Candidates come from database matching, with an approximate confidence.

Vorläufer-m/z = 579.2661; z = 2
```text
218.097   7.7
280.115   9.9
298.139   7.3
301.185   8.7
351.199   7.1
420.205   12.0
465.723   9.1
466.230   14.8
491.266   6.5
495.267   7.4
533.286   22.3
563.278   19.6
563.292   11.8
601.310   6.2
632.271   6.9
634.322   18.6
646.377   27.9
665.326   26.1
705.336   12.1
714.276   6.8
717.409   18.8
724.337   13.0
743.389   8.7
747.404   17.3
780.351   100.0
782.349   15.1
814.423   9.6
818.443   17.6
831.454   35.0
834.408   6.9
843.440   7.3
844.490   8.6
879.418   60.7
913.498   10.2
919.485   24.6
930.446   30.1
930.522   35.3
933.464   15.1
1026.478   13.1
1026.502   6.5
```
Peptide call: MFVDSSC[+57.0215]ALK
Assignment confidence: firm
PTMs: carbamidomethylation on C7 | Elemental formula: C49H80N12O16S2 | Calculated mass: 1156.5257 Da | Explained intensity: 28% | Cleavages seen: 5 of 9 | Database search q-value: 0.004 | Measured neutral mass: 1156.518 Da | Cleavage: one end was not made by the enzyme | Order taken from the database: C7-K10
Fragment ions: {"491.266": "y4", "665.326": "y6", "780.351": "y7", "879.418": "y8", "1026.502": "y9"}

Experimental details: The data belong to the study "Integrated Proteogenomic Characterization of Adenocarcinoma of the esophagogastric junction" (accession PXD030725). Taxon: Homo sapiens. Tissue ground under liquid nitrogen, lysed, TCA precipitated, trypsin digested; phosphopeptides enriched by IMAC; nanoElute reversed-phase gradient, timsTOF Pro in PASEF mode. The digestion used trypsin.